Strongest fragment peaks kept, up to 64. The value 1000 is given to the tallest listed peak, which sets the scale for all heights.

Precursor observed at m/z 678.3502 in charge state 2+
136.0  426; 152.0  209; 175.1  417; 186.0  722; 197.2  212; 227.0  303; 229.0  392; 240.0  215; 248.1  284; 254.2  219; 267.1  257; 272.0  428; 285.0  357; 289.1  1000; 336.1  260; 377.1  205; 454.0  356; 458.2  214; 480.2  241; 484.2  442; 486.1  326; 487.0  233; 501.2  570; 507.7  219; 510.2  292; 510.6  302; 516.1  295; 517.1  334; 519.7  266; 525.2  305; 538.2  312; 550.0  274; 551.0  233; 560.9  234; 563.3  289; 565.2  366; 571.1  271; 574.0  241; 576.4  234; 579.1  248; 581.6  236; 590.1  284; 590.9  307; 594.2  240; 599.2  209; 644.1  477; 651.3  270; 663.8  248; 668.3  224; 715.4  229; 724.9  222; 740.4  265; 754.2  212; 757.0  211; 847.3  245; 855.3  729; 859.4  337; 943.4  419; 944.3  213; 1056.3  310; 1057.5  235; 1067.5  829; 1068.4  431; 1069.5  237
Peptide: DLIIERDPDNR - 99%
Chemical formula: C56H94N18O21 | Mass error: +1.3 ppm | Intensity explained: 25% | Backbone bonds with an ion: 6 of 10 | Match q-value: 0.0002 | Protein: Periplasmic protein TonB links inner and outer membranes-like (Tery_2593, Q111N4) | Species: Trichodesmium erythraeum | Stretches of unproven order: D1-L2, I4-R6, P8-D9
Marked peaks:
136.0  426 "?"; 152.0  209 "?"; 175.1  417 "y1"; 186.0  722 "?"; 197.2  212 "?"; 227.0  303 "?"; 229.0  392 "b2"; 240.0  215 "?"; 248.1  284 "?"; 254.2  219 "?"; 267.1  257 "?"; 272.0  428 "?"; 285.0  357 "?"; 289.1  1000 "y2"; 336.1  260 "?"; 377.1  205 "?"; 454.0  356 "?"; 458.2  214 "?"; 480.2  241 "?"; 484.2  442 "?"; 486.1  326 "?"; 487.0  233 "?"; 501.2  570 "y4"; 507.7  219 "y8^2+"; 510.2  292 "?"; 510.6  302 "?"; 516.1  295 "?"; 517.1  334 "?"; 519.7  266 "?"; 525.2  305 "?"; 538.2  312 "?"; 550.0  274 "?"; 551.0  233 "?"; 560.9  234 "?"; 563.3  289 "?"; 565.2  366 "?"; 571.1  271 "?"; 574.0  241 "?"; 576.4  234 "?"; 579.1  248 "?"; 581.6  236 "?"; 590.1  284 "?"; 590.9  307 "?"; 594.2  240 "?"; 599.2  209 "y5-NH3"; 644.1  477 "?"; 651.3  270 "?"; 663.8  248 "?"; 668.3  224 "?"; 715.4  229 "?"; 724.9  222 "?"; 740.4  265 "b6"; 754.2  212 "?"; 757.0  211 "?"; 847.3  245 "?"; 855.3  729 "b7"; 859.4  337 "?"; 943.4  419 "?"; 944.3  213 "?"; 1056.3  310 "?"; 1057.5  235 "?"; 1067.5  829 "b9"; 1068.4  431 "b9 M+1"; 1069.5  237 "?"

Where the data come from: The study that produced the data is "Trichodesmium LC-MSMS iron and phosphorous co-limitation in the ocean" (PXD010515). Organism(s): Trichodesmium erythraeum IMS101. The enzyme used for digestion was trypsin. Tandem mass spectra were obtained on Orbitrap Fusion. Fragment masses are of low resolution, good to about 0.5 m/z.